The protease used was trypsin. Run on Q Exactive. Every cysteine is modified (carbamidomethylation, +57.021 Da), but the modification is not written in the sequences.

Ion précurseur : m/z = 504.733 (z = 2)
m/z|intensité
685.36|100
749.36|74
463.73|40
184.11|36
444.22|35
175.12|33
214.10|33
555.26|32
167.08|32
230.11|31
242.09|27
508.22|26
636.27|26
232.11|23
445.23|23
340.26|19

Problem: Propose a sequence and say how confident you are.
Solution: QMLQEM[+15.9949]GR
Posterior probability: 99%
Lower-ranked matches: none

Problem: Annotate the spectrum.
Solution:
mz,ion
175.12,y1
232.11,a2
242.09,b2-H2O
444.22,y4-CH4SO
508.22,y4
636.27,y5
685.36,y6-CH4SO
749.36,y6